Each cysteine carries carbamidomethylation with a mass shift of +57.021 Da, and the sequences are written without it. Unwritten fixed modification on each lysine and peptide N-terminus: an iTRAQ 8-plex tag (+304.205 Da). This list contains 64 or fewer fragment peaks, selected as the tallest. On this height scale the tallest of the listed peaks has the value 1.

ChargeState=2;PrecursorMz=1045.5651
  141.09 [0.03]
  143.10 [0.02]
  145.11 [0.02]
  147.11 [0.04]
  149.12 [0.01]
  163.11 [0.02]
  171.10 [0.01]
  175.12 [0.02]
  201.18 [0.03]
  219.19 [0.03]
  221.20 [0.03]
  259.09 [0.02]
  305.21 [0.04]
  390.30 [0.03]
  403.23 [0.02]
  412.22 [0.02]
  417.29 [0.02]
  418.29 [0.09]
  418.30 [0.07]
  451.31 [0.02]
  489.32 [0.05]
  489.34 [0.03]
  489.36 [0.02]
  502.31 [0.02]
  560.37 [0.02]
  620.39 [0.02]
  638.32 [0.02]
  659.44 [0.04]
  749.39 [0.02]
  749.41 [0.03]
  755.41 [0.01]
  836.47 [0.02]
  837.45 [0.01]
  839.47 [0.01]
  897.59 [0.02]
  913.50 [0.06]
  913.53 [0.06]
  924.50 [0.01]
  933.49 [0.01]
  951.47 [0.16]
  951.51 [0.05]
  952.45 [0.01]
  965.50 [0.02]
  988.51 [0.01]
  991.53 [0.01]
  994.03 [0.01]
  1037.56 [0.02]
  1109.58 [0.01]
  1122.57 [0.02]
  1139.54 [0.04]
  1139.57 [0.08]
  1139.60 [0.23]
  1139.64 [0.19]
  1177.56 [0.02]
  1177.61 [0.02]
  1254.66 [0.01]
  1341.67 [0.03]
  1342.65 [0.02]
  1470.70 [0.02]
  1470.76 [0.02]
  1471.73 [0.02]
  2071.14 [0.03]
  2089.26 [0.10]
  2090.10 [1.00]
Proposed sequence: IAMESDPEPSNLVVER
Probability: 99%
Also possible: -
Elemental formula: C82[13C]7H148N23[15N]O31S
Monoisotopic mass: 2089.0668 Da
Mass error: +23.3 ppm
Explained intensity: 26%
Backbone bonds with an ion: 9 of 15
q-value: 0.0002
Residues whose order the peaks leave open: S5-D6, P7-E8, P9-L12, V14-E15
Identified fragments: y10 at 1139.60, b6 at 951.47, b1 at 418.30, y8 at 913.50, cleaved tag at 305.21, b2 at 489.34, a1 at 390.30, y12 at 1341.67, b4 at 749.41, b3 at 620.39, b8 at 1177.56, y13 at 1470.70, y1 at 175.12, y10-NH3 at 1122.57, y4 at 502.31, y3 at 403.23, internal PSNL at 412.22

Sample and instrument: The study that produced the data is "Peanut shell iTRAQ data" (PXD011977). The sample was prepared from Arachis hypogaea. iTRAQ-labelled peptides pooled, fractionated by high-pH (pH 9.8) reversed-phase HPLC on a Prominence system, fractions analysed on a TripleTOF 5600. Conditions of this sample: run type: fraction series; material: shell; extract: high-pH reversed-phase peptide fraction; itraq channels: mixed treatment conditions. The proteins had been digested by trypsin. Tandem mass spectra were obtained on TripleTOF 5600.